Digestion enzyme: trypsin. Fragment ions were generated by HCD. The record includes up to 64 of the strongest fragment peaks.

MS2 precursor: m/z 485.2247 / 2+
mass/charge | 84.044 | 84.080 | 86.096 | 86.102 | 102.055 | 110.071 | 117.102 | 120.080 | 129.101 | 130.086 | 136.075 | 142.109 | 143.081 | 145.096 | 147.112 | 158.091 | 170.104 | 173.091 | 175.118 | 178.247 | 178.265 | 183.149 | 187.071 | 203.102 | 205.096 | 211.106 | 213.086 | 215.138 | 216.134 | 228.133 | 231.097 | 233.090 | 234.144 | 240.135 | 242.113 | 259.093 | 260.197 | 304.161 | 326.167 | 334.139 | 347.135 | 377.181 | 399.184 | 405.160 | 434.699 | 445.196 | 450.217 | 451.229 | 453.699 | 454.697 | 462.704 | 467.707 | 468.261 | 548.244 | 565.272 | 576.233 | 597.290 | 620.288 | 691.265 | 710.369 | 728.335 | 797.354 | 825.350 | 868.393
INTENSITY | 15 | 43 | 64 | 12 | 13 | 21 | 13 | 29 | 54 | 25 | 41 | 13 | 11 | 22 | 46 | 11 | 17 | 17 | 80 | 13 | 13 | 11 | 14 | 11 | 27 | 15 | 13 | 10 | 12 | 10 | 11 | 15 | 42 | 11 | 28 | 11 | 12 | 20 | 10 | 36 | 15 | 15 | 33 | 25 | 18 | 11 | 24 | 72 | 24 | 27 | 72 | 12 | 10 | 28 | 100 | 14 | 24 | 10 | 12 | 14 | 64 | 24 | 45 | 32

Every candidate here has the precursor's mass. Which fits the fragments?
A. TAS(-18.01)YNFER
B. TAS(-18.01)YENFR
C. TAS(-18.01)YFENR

It's A: TAS(-18.01)YNFER. b and y ions matched: 11 for A, 9 for B and 9 for C.

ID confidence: probable, 90%
Peak annotations: immonium E-H2O at 84.044, immonium E at 102.055, immonium F at 120.080, immonium Y at 136.075, a2 at 145.096, y1-NH3 at 158.091, b2 at 173.091, y1 at 175.118, b3 at 242.113, y2 at 304.161, internal S(-18.01)YN at 347.135, y6++ at 399.184, y7++ at 434.699, y3 at 451.229, y4-NH3 at 548.244, y4 at 565.272, y5 at 728.335, y6 at 797.354, y7 at 868.393